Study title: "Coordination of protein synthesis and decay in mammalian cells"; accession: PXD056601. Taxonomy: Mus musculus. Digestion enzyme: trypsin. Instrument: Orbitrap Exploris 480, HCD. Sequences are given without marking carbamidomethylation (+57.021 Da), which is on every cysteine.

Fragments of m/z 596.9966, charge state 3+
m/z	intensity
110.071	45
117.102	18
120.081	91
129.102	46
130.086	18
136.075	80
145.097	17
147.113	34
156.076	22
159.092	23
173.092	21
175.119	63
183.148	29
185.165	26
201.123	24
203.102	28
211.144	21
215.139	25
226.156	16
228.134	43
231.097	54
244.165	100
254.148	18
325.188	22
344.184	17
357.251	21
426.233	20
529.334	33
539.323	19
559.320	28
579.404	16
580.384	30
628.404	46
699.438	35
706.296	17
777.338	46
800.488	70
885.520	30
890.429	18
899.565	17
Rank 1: VQAEDYALVTAVATLPK
Match confidence: almost certain
Monoisotopic mass: 1787.9669 Da; Matched intensity: 58%; Cleavages seen: 11 of 16; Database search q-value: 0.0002; From protein: Methionine--tRNA ligase, mitochondrial (Mars2, Q499X9); Species: Mus musculus; Residues the ladder does not order: V1-Q2, A3-Y6, A13-T14
Peak labels:
110.071	45	?
117.102	18	?
120.081	91	?
129.102	46	y1-H2O
130.086	18	y1-NH3
136.075	80	immonium Y
145.097	17	internal TA-CO
147.113	34	y1
156.076	22	?
159.092	23	?
173.092	21	internal TA
175.119	63	?
183.148	29	internal LP-CO
185.165	26	?
201.123	24	internal VT
203.102	28	?
211.144	21	internal LP
215.139	25	internal TL
226.156	16	y2-H2O
228.134	43	b2
231.097	54	?
244.165	100	y2
254.148	18	?
325.188	22	?
344.184	17	?
357.251	21	y3
426.233	20	?
529.334	33	y5
539.323	19	?
559.320	28	?
579.404	16	?
580.384	30	?
628.404	46	y6
699.438	35	y7
706.296	17	b6
777.338	46	b7
800.488	70	y8
885.520	30	?
890.429	18	b8
899.565	17	y9